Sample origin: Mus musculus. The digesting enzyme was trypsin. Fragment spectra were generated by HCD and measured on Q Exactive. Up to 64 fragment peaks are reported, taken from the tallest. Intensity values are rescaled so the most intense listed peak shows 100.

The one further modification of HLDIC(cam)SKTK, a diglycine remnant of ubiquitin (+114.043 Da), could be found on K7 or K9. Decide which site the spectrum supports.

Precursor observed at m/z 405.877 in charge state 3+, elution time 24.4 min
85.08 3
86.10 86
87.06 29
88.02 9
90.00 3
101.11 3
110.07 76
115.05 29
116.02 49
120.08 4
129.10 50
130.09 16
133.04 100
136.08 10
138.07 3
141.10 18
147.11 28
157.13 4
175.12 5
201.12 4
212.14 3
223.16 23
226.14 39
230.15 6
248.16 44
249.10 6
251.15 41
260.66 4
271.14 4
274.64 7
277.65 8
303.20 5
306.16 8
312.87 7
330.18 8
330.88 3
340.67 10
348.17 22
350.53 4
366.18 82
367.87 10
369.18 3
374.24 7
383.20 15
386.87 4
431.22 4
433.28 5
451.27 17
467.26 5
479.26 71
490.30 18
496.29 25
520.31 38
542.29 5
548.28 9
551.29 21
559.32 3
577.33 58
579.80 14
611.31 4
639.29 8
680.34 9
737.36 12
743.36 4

When tested against y(1) at 147.11 and y(2) at 248.16, the placement at K7 holds and the placement at K9 does not. site: K7 | peptide: HLDIC(cam)SK(gg)TK.

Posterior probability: 99%
Fragment annotation:
| m/z | ion |
|---|---|
| 147.11 | y(1) |
| 248.16 | y(2) |
| 490.30 | y(3) |
| 577.33 | y(4) |
| 737.36 | y(5) |
| 369.18 | y(5)^2+ |
| 251.15 | b(2) |
| 366.18 | b(3) |
| 479.26 | b(4) |
| 639.29 | b(5) |
| 129.10 | y(1)-H2O |
| 130.09 | y(1)-NH3 |
| 230.15 | y(2)-H2O |
| 559.32 | y(4)-H2O |
| 348.17 | b(3)-H2O |
| 223.16 | a(2) |
| 451.27 | a(4) |
| 330.18 | internal-SK(gg) |
| 431.22 | internal-SK(gg)T |
| 86.10 | Imm-L/I |
| 101.11 | Imm-K |
| 110.07 | Imm-H |
| 133.04 | Imm-C(cam) |